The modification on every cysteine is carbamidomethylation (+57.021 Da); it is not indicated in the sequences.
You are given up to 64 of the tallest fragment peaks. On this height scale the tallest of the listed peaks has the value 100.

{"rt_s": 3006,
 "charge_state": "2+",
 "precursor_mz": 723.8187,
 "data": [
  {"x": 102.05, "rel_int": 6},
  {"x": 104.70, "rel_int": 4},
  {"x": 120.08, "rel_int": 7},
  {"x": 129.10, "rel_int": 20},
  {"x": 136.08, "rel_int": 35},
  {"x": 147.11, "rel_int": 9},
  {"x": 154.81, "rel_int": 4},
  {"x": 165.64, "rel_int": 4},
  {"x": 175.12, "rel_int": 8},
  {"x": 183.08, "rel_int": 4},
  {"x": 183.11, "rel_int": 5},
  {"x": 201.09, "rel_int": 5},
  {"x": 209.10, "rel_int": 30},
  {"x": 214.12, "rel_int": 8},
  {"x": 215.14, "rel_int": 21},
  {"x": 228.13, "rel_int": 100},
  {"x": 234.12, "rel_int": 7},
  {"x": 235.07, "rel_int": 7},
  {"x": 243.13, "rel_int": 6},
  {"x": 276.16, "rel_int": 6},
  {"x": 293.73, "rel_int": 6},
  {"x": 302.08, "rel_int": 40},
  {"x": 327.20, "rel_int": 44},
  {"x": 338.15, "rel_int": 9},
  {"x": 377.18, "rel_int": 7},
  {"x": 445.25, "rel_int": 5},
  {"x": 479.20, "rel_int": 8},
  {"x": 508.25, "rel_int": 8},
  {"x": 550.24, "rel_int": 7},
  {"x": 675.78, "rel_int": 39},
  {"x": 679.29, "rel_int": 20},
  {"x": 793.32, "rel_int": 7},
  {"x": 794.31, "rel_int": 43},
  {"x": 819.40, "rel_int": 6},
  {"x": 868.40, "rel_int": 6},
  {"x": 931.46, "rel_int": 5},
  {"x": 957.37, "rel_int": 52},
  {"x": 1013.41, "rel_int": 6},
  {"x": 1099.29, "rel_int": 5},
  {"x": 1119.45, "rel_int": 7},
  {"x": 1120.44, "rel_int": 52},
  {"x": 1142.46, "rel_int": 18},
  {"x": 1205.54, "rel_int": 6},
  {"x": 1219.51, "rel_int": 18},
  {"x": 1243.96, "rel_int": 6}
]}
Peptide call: INVYYN[Deamidated]EASCGR
Probability correct: 99%
Not ruled out: -
Mods: deamidation on N6 | Theoretical neutral mass: 1445.6245 Da | Precursor mass error: -1.2 ppm | Matched intensity: 58% | Backbone bonds with an ion: 8 of 11 | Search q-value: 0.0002 | Observed mass: 1445.623 Da | Order taken from the database: I1-N2, S9-G11
Peak annotations:
ion	m/z
immonium E	102.05
immonium Y	136.08
y1	175.12
int(EA-H2O)	183.08
int(EA)	201.09
int(NV)	214.12
b2	228.13
b3	327.20
int(NVY)	377.18
y4	479.20
y5	550.24
y6	679.29
y7	794.31
y8	957.37
y9	1120.44
y10	1219.51

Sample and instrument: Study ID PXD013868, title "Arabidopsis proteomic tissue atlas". Source organism: Arabidopsis thaliana. Conditions of this sample: strain: Columbia-0; genotype: wild type. Protein digestion was performed with trypsin. Instrument: Q Exactive HF (fragmentation by HCD).